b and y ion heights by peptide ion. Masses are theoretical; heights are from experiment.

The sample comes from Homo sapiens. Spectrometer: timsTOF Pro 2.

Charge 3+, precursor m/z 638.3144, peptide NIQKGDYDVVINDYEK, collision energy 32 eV
276.155[29%] = y2|356.193[37%] = b3|439.219[44%] = y3|
440.724[85%] = y7^2+|517.251[100%] = b9^2+|554.246[25%] = y4|
629.304[11%] = y10^2+|656.336[58%] = b6|668.289[49%] = y5|
781.373[50%] = y6|819.394[54%] = b14^2+|819.400[24%] = b7|
880.441[10%] = y7|934.427[29%] = b8|1033.495[10%] = b9|
1257.600[43%] = y10|1474.717[12%] = b13

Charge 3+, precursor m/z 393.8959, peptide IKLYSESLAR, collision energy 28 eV
246.156[52%] = y2|359.240[60%] = y3|446.272[100%] = y4|
533.798[60%] = y9^2+|575.315[83%] = y5|662.347[61%] = y6

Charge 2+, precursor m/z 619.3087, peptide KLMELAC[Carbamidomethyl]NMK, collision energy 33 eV
392.196[63%] = y3|552.227[100%] = y4|615.353[17%] = b5|
623.264[18%] = y5|686.391[58%] = b6|736.348[38%] = y6|
865.391[68%] = y7|960.464[68%] = b8|996.431[40%] = y8|
1109.515[67%] = y9